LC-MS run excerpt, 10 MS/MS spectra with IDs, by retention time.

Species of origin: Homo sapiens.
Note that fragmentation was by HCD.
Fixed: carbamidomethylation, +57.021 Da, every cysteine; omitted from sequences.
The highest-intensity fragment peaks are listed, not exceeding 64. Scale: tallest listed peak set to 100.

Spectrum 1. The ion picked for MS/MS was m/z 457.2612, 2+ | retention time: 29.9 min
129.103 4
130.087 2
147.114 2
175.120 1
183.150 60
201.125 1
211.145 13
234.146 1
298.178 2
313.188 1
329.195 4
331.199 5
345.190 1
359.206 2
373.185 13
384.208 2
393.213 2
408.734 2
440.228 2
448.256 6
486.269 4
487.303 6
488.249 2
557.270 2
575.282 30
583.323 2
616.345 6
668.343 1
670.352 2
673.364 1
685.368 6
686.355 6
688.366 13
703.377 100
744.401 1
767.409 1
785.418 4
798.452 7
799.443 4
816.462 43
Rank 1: PLSERPSK
Confidence in the match: secure
Monoisotopic mass: 912.5029 Da | Backbone bonds with an ion: 7 of 7 | Source protein: Interferon regulatory factor 2 (IRF2, P14316) | Taxon: Homo sapiens | Residues the ladder does not order: none
Marked peaks:
147.114  y1+
234.146  y2+
331.199  y3+
487.303  y4+
616.345  y5+
703.377  y6+
816.462  y7+
408.734  y7++
211.145  b2+
298.178  b3+
583.323  b5+
767.409  b7+
384.208  b7++
129.103  y1-H2O+
130.087  y1-NH3+
313.188  y3-H2O+
685.368  y6-H2O+
686.355  y6-NH3+
798.452  y7-H2O+
183.150  a2+
448.256  precursor-H2O++
201.125  int(LS)
373.185  int(SER)
486.269  int(LSER)

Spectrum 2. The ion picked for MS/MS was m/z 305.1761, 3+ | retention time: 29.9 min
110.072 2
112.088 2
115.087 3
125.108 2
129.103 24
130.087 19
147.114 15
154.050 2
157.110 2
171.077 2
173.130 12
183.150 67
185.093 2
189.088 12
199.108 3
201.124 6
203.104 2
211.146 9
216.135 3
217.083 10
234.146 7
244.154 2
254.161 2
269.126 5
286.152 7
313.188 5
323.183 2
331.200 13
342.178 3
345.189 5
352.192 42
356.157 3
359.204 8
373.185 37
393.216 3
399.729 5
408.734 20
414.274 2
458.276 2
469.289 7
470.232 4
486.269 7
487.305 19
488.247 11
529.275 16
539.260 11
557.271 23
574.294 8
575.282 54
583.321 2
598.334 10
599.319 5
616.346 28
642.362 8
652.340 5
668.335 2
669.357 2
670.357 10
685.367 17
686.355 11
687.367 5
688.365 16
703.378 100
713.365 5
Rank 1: PLSERPSK
Confidence in the match: secure
Monoisotopic mass: 912.5029 Da | Backbone bonds with an ion: 7 of 7 | Source protein: Interferon regulatory factor 2 (IRF2, P14316) | Taxon: Homo sapiens | Residues the ladder does not order: none
Marked peaks:
147.114  y1+
234.146  y2+
331.200  y3+
487.305  y4+
244.154  y4++
616.346  y5+
703.378  y6+
352.192  y6++
408.734  y7++
211.146  b2+
583.321  b5+
129.103  y1-H2O+
130.087  y1-NH3+
216.135  y2-H2O+
313.188  y3-H2O+
469.289  y4-H2O+
598.334  y5-H2O+
599.319  y5-NH3+
685.367  y6-H2O+
686.355  y6-NH3+
399.729  y7-H2O++
183.150  a2+
173.130  int(LS-CO)
185.093  int(PS)
189.088  int(SE-CO)
201.124  int(LS)
217.083  int(SE)
254.161  int(RP)
286.152  int(ER)
373.185  int(SER)
486.269  int(LSER)
112.088  immonium R-NH3

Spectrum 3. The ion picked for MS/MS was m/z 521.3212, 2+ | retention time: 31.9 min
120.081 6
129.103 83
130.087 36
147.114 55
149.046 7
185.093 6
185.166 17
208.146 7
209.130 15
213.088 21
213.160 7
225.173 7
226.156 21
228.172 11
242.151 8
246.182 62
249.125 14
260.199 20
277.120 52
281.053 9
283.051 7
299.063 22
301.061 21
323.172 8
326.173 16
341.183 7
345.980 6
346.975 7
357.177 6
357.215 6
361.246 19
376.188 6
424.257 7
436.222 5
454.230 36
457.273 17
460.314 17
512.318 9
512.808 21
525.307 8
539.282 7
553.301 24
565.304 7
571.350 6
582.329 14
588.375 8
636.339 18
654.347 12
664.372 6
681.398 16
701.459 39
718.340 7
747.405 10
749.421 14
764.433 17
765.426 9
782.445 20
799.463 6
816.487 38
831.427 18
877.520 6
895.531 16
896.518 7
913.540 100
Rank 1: KPDLQVTIK
Confidence in the match: secure
Monoisotopic mass: 1040.6230 Da | Backbone bonds with an ion: 8 of 8 | Source protein: Interferon regulatory factor 2 (IRF2, P14316) | Taxon: Homo sapiens | Residues the ladder does not order: none
Marked peaks:
147.114  y1+
260.199  y2+
361.246  y3+
460.314  y4+
588.375  y5+
701.459  y6+
816.487  y7+
913.540  y8+
457.273  y8++
226.156  b2+
341.183  b3+
582.329  b5+
681.398  b6+
782.445  b7+
895.531  b8+
129.103  y1-H2O+
130.087  y1-NH3+
571.350  y5-NH3+
799.463  y7-NH3+
896.518  y8-NH3+
208.146  b2-H2O+
209.130  b2-NH3+
323.172  b3-H2O+
565.304  b5-NH3+
664.372  b6-NH3+
764.433  b7-H2O+
877.520  b8-H2O+
512.318  precursor-H2O++
512.808  precursor-NH3++
185.093  int(PD-CO)
213.088  int(PD)
242.151  int(LQ)
326.173  int(PDL)
357.177  int(DLQ)
454.230  int(PDLQ)
553.301  int(PDLQV)
654.347  int(PDLQVT)

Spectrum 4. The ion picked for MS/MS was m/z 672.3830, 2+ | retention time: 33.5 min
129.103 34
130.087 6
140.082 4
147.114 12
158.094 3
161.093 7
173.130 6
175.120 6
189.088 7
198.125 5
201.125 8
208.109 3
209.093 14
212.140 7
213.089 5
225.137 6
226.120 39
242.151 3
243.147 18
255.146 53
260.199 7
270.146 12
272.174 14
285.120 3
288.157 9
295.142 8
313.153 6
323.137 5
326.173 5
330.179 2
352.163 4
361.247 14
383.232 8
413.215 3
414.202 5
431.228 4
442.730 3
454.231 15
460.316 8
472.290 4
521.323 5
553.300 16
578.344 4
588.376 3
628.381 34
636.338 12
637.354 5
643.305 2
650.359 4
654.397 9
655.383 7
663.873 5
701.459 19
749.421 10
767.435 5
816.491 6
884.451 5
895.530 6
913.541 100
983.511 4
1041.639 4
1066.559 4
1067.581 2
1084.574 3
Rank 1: TSNKPDLQVTIK
Confidence in the match: secure
Monoisotopic mass: 1342.7456 Da | Backbone bonds with an ion: 10 of 11 | Source protein: Interferon regulatory factor 2 (IRF2, P14316) | Taxon: Homo sapiens | Residues the ladder does not order: T1-S2
Marked peaks:
147.114  y1+
260.199  y2+
361.247  y3+
460.316  y4+
588.376  y5+
701.459  y6+
816.491  y7+
913.541  y8+
1041.639  y9+
521.323  y9++
578.344  y10++
189.088  b2+
431.228  b4+
643.305  b6+
884.451  b8+
442.730  b8++
1084.574  b10+
129.103  y1-H2O+
130.087  y1-NH3+
895.530  y8-H2O+
285.120  b3-H2O+
413.215  b4-H2O+
414.202  b4-NH3+
313.153  b6-H2O++
1066.559  b10-H2O+
161.093  a2+
663.873  precursor-NH3++
326.173  int(PDL)
330.179  int(SNK)
454.231  int(PDLQ)
553.300  int(PDLQV)

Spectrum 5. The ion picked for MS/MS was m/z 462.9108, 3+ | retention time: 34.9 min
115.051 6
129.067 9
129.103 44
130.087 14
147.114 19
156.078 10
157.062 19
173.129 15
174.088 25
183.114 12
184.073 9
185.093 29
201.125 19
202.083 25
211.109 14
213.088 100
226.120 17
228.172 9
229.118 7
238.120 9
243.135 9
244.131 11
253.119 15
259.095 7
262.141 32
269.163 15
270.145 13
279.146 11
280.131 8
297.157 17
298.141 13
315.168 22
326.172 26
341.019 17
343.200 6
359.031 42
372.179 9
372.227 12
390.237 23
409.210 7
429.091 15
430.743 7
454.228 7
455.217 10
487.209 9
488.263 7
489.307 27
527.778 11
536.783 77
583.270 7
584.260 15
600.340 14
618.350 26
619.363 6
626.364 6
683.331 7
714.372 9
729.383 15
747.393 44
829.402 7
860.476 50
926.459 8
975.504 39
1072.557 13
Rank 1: NSLPDIEEVKDK
Confidence in the match: secure
Monoisotopic mass: 1385.7038 Da | Backbone bonds with an ion: 10 of 11 | Source protein: Interferon regulatory factor 2 (IRF2, P14316) | Taxon: Homo sapiens | Residues the ladder does not order: N1-S2
Marked peaks:
147.114  y1+
262.141  y2+
390.237  y3+
489.307  y4+
618.350  y5+
747.393  y6+
860.476  y7+
430.743  y7++
975.504  y8+
1072.557  y9+
536.783  y9++
202.083  b2+
315.168  b3+
129.103  y1-H2O+
130.087  y1-NH3+
244.131  y2-H2O+
372.227  y3-H2O+
600.340  y5-H2O+
729.383  y6-H2O+
527.778  y9-H2O++
184.073  b2-H2O+
297.157  b3-H2O+
298.141  b3-NH3+
174.088  a2+
173.129  int(SL-CO)
183.114  int(SL-H2O)
185.093  int(PD-CO)
201.125  int(SL)
213.088  int(PD)
228.172  int(VK)
229.118  int(DI)
243.135  int(IE)
259.095  int(EE)
326.172  int(LPD)
343.200  int(VKD)
372.179  int(IEE)
455.217  int(PDIE)
487.209  int(DIEE)
584.260  int(PDIEE)
683.331  int(PDIEEV)

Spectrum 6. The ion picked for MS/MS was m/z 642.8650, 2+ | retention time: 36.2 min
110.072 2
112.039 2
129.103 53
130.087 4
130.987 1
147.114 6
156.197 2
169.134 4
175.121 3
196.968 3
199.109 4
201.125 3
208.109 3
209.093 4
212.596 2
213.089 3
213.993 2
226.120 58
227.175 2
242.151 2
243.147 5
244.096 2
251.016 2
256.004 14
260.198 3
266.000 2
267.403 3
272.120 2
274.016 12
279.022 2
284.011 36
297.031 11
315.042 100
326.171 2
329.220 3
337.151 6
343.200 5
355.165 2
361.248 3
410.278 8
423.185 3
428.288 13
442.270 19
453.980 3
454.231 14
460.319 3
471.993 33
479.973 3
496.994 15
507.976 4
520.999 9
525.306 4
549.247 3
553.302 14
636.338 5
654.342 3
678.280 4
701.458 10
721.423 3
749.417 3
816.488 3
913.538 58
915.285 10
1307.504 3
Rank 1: (ac)-SNKPDLQVTIK
Confidence in the match: secure
Monoisotopic mass: 1283.7085 Da | Backbone bonds with an ion: 8 of 10 | Source protein: Interferon regulatory factor 2 (IRF2, P14316) | Taxon: Homo sapiens | Residues the ladder does not order: S1-N2, L6-Q7
Marked peaks:
147.114  y1+
260.198  y2+
361.248  y3+
460.319  y4+
701.458  y6+
816.488  y7+
913.538  y8+
244.096  b2+
129.103  y1-H2O+
130.087  y1-NH3+
355.165  b3-NH3+
454.231  b8-NH3++

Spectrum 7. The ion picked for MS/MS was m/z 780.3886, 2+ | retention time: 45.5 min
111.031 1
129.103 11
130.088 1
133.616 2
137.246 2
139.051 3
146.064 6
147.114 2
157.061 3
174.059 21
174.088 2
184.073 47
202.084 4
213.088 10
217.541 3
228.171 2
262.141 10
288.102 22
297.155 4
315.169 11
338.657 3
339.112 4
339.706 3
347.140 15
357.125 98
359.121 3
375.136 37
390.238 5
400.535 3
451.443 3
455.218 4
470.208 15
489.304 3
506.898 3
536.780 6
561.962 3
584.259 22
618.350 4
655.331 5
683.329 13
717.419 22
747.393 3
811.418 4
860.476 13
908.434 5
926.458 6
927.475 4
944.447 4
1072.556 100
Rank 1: (ac)-MNSLPDIEEVKDK
Confidence in the match: secure
Monoisotopic mass: 1558.7549 Da | Backbone bonds with an ion: 11 of 12 | Source protein: Interferon regulatory factor 2 (IRF2, P14316) | Taxon: Homo sapiens | Residues the ladder does not order: P5-D6
Marked peaks:
147.114  y1+
262.141  y2+
390.238  y3+
489.304  y4+
618.350  y5+
747.393  y6+
860.476  y7+
1072.556  y9+
536.780  y9++
174.059  b1+
288.102  b2+
375.136  b3+
129.103  y1-H2O+
130.088  y1-NH3+
357.125  b3-H2O+
470.208  b4-H2O+
146.064  a1+
347.140  a3+
174.088  int(NS-CO)
184.073  int(NS-H2O)
202.084  int(NS)
213.088  int(PD)
228.171  int(VK)
297.155  int(NSL-H2O)
315.169  int(NSL)
455.218  int(PDIE)
584.259  int(PDIEE)
683.329  int(PDIEEV)

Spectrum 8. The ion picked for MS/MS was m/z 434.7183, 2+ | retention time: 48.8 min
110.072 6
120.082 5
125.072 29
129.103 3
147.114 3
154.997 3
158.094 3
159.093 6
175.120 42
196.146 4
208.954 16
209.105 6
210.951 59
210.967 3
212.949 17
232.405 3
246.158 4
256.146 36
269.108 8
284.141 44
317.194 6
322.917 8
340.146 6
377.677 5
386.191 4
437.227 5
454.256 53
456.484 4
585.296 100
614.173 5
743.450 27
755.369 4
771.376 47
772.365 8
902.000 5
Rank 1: PWMHAAR
Confidence in the match: secure
Monoisotopic mass: 867.4174 Da | Backbone bonds with an ion: 6 of 6 | Source protein: Interferon regulatory factor 2 (IRF2, P14316) | Taxon: Homo sapiens | Residues the ladder does not order: none
Marked peaks:
175.120  y1+
246.158  y2+
317.194  y3+
454.256  y4+
585.296  y5+
771.376  y6+
386.191  y6++
284.141  b2+
158.094  y1-NH3+
437.227  y4-NH3+
377.677  y6-NH3++
256.146  a2+
209.105  int(HA)
269.108  int(MH)
340.146  int(MHA)
110.072  immonium H
159.093  immonium W

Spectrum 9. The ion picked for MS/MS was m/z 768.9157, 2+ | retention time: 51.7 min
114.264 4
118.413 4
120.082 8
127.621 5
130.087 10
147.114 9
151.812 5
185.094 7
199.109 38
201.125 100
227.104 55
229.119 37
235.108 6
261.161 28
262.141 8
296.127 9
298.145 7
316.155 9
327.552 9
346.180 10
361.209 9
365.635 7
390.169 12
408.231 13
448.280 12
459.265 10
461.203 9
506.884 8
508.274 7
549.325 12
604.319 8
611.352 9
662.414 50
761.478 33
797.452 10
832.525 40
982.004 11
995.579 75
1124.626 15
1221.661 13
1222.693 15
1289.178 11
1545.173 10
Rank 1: DLSPEYAVLTSTIK
Confidence in the match: secure
Monoisotopic mass: 1535.8083 Da | Backbone bonds with an ion: 10 of 13 | Source protein: Interferon regulatory factor 2 (IRF2, P14316) | Taxon: Homo sapiens | Residues the ladder does not order: D1-L2, S11-I13
Marked peaks:
147.114  y1+
448.280  y4+
549.325  y5+
662.414  y6+
761.478  y7+
832.525  y8+
995.579  y9+
1124.626  y10+
1221.661  y11+
611.352  y11++
229.119  b2+
316.155  b3+
130.087  y1-NH3+
298.145  b3-H2O+
201.125  a2+
185.094  int(SP)
199.109  int(PE-CO)
227.104  int(PE)
235.108  int(YA)
390.169  int(PEY)
461.203  int(PEYA)

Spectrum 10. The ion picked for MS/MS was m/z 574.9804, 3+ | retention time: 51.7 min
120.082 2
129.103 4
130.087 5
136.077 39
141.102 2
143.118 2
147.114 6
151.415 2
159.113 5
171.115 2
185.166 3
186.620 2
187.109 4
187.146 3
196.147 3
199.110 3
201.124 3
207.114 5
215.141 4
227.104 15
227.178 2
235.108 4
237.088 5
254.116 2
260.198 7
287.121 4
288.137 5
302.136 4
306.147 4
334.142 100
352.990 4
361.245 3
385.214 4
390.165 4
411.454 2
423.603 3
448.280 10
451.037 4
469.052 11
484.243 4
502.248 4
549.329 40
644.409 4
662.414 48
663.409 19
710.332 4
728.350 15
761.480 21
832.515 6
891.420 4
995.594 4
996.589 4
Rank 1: VSDLSPEYAVLTSTIK
Confidence in the match: secure
Monoisotopic mass: 1721.9087 Da | Backbone bonds with an ion: 12 of 15 | Source protein: Interferon regulatory factor 2 (IRF2, P14316) | Taxon: Homo sapiens | Residues the ladder does not order: V1-S2, L4-S5, P6-E7
Marked peaks:
147.114  y1+
260.198  y2+
361.245  y3+
448.280  y4+
549.329  y5+
662.414  y6+
761.480  y7+
832.515  y8+
995.594  y9+
187.109  b2+
302.136  b3+
502.248  b5+
728.350  b7+
891.420  b8+
129.103  y1-H2O+
130.087  y1-NH3+
644.409  y6-H2O+
484.243  b5-H2O+
710.332  b7-H2O+
159.113  a2+
143.118  int(AV-CO)
171.115  int(AV)
187.146  int(LT-CO)
199.110  int(PE-CO)
201.124  int(LS)
207.114  int(YA-CO)
215.141  int(LT)
227.104  int(PE)
235.108  int(YA)
136.077  immonium Y
996.589  y9+ iso1